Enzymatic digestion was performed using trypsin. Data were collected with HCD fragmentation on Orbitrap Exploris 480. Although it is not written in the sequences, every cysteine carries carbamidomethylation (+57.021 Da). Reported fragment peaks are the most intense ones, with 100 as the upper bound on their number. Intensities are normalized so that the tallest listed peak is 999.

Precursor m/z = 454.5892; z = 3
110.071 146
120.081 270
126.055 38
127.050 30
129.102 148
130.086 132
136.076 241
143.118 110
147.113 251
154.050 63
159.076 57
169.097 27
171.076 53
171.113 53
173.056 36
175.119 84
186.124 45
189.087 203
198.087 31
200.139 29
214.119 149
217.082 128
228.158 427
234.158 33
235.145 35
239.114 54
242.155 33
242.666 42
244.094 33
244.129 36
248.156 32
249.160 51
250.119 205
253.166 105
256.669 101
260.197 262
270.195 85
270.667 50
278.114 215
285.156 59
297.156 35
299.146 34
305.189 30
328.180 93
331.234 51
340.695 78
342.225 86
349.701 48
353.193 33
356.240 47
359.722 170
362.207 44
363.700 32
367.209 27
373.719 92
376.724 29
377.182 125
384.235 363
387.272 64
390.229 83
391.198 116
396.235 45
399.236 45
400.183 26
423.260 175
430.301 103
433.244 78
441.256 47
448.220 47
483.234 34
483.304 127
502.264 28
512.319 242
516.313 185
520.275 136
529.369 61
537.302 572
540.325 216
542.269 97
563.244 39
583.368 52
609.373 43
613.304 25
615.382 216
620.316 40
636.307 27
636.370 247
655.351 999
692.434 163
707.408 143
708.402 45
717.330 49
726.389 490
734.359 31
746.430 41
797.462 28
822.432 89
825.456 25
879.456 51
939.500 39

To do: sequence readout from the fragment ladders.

The precursor at m/z 454.5892 with charge 3+ has a neutral mass of 1360.746 Da.

Start at 19.018 (water plus a proton) and follow the y series from the C-terminus:
y1 147.113: +128.095 = K
y2 260.197: +113.084 = L/I
y3 423.260: +163.063 = Y
y4 537.302: +114.042 = N
y5 636.370: +99.068 = V
y6 707.408: +71.038 = A
y7 822.432: +115.024 = D
y8 879.456: +57.024 = G
MH+ exceeds the last y ion by 482.30, corresponding to a stretch of undetermined residues

Starting from a proton (1.007), the b series reads from the N-terminus:
b2 270.195: +269.188 = possibly L/I + R
b3 384.235: +114.040 = N
b4 483.304: +99.069 = V
b5 540.325: +57.021 = G
b6 655.351: +115.026 = D
b7 726.389: +71.038 = A
b8 825.456: +99.067 = V
b9 939.500: +114.044 = N
MH+ - H2O - last b ion: 404.24 = a stretch of undetermined residues

Partial sequence: [269.188]NVGDAVNYLK. Each L may be isoleucine.

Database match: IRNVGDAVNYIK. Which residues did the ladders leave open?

IR weighs 269.185, for the gap of 269.188.
The whole peptide comes to 1360.746 Da, against 1360.746 measured.

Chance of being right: 99%
Peak annotations:
  655.351 b6
  537.302 y4
  726.389 b7
  384.235 b3
  260.197 y2
  147.113 y1
  636.370 y5
  136.076 immonium Y
  540.325 b5
  278.114 int NY
  250.119 int NY-28
  423.260 y3
  214.119 int NV
  129.102 y1-18
  707.408 y6
  520.275 y4-17
  130.086 y1-17
  483.304 b4
  377.182 int VNY
  391.198 int NYI
  143.118 int AV-28
  253.166 b2-17
  328.180 b6^2
  822.432 y7
  270.195 b2
  285.156 int AVN
  171.113 int AV
  879.456 y8
  270.667 b5^2
  356.240 a3
  448.220 int AVNY
  186.124 int NV-28
  939.500 b9
  173.056 int GD
  244.094 int GDA
  242.155 b4^2
  363.700 b7^2
  797.462 a8
  367.209 b3-17
  400.183 int DAVN
  825.456 b8
Probably mixed in: LREIPHVEIVR, 3+, precursor 454.27. Ions: y1 175.119, y3 387.272, b3 399.236, b4 512.319, y4 516.313, b5 609.373, y5 615.382, b6 746.430